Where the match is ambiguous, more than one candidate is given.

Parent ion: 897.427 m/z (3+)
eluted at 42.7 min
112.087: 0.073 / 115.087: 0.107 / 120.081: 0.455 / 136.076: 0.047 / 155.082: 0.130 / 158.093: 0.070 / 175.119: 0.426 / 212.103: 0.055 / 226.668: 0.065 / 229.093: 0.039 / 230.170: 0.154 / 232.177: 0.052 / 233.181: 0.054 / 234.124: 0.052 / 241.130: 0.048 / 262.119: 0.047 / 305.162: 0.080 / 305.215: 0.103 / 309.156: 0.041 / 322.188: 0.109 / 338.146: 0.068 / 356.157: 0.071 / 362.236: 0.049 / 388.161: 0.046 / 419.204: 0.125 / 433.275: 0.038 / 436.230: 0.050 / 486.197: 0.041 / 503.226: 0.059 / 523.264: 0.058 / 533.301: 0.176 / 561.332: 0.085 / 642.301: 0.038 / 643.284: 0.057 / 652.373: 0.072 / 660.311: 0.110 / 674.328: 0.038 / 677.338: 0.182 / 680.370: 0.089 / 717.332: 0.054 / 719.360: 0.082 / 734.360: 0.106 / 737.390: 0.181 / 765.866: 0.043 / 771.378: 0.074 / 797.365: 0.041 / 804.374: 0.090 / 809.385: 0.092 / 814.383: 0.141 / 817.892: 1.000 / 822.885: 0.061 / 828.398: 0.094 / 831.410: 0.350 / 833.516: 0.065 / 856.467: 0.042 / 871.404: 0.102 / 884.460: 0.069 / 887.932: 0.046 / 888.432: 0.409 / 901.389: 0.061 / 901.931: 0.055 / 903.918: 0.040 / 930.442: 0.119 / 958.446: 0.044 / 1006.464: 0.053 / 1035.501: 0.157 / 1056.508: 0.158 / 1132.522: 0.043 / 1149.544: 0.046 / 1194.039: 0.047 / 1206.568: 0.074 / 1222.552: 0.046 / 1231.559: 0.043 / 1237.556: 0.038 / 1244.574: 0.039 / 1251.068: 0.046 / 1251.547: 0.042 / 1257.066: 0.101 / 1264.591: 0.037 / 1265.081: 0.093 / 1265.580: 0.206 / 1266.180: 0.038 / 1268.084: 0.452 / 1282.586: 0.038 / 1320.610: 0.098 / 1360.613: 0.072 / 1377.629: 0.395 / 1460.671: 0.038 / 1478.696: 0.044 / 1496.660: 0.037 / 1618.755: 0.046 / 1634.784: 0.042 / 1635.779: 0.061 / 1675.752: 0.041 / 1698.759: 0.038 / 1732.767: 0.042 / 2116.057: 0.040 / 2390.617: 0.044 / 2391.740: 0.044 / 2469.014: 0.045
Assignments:
- 175.12: y1 +R
- 322.19: y2 +F
- 436.23: y3 +N
- 523.26: y4 +S
- 677.34: y6 +PG
- 734.36: y7 +G
- 831.41: y8 +P
- 888.43: y9 +G
- 1035.50: y10 +F
- 1149.54: y11 +N
- 1206.57: y12 +G
- 1320.61: y14 +GG
- 1377.63: y15 +G
- 1634.78: y17 +SR(me)
- 817.89: y17^2+
- 903.92: y19^2+ +GD
- 362.24: b1 +(tmtpro)-G
- 533.30: b3 +GN
- 680.37: b4 +F
- 737.39: b5 +G
- 884.46: b6 +F
- 1056.51: b8 +GD
- 771.38: b14^2+
- 828.40: b15^2+ +N
- 901.93: b16^2+ +F
- 930.44: b17^2+ +G
- 158.09: y1-NH3
- 305.16: y2-NH3
- 419.20: y3-NH3
- 660.31: y6-NH3
- 717.33: y7-NH3
- 814.38: y8-NH3
- 871.40: y9-NH3
- 1132.52: y11-NH3
- 1360.61: y15-NH3
- 765.87: y16-NH3^2+
- 809.39: y17-NH3^2+
- 1732.77: y18-NH3
- 652.37: a4
- 856.47: a6
- 155.08: internal GP
- 212.10: internal GPG
- 229.09: internal GGN
- 234.12: internal NF-CO
- 262.12: internal NF
- 309.16: internal GPGP
- 356.16: internal PGSN
- 503.23: internal PGSNF
- 112.09: R-NH3 immonium
- 120.08: F immonium
- 305.22: cleaved tag
- 1635.78: y17 isotope
Interpretation: (tmtpro)-GGNFGFGDSR(me)GGGGNFGPGPGSNFR - 90%
Modified residues: a TMTpro tag on the N-terminus and methylation on R10 | Molecular formula: C111[13C]7H169N35[15N]2O36 | Theoretical neutral mass: 2689.2706 Da | Bond coverage: 19 of 24 | Organism: Homo sapiens | Precursor neutral mass: 2689.259 Da | Order not shown by the fragments: G2-N3, G7-D8, S9-R10, P20-G21

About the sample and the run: Taxonomy: Homo sapiens. The sample: strain: LNCaP; material: nuclear lysate. Protease: trypsin. These are HCD spectra acquired on Orbitrap Exploris 480.